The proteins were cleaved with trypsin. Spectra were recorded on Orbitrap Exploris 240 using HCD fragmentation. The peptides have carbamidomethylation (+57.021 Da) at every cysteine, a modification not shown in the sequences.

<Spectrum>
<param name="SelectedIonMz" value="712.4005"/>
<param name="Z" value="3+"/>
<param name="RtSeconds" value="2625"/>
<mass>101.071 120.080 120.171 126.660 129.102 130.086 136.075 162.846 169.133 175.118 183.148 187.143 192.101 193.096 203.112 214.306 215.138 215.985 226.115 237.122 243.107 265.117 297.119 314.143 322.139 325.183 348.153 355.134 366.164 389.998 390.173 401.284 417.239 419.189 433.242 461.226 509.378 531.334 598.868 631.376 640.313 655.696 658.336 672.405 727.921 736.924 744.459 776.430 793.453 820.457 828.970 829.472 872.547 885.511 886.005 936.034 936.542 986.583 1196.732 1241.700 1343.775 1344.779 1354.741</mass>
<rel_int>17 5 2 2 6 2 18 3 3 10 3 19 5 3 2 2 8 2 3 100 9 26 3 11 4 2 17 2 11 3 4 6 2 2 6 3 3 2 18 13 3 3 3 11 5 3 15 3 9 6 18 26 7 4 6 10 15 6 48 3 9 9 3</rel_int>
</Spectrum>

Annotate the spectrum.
{"175.118": "y(1)", "401.284": "y(3)", "631.376": "y(5)", "744.459": "y(6)", "872.547": "y(7)", "986.583": "y(8)", "1196.732": "y(10)", "598.868": "y(10) 2+", "672.405": "y(11) 2+", "793.453": "y(13) 2+", "828.970": "y(14) 2+", "885.511": "y(15) 2+", "936.034": "y(16) 2+", "265.117": "b(2)", "366.164": "b(3)", "727.921": "y(12)-NH3 2+", "820.457": "y(14)-NH3 2+", "348.153": "b(3)-H2O", "237.122": "a(2)", "187.143": "internal TI-CO", "215.138": "internal TI", "243.107": "internal NQ", "314.143": "internal ANQ", "325.183": "internal PLN", "390.173": "internal NQF", "101.071": "imm(Q)", "120.080": "imm(F)", "136.075": "imm(Y)", "829.472": "y(14) 2+ isotope", "886.005": "y(15) 2+ isotope", "936.542": "y(16) 2+ isotope"}

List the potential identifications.
TYTIANQFPLNKLTELLR, very high

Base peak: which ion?
Ion a(2) is the peak at m/z 237.122: the first 2 residues (TY), charge 1+, minus CO.

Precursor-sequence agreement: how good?
The theoretical value, m/z 712.4002, yields a relative error of +0.5 ppm.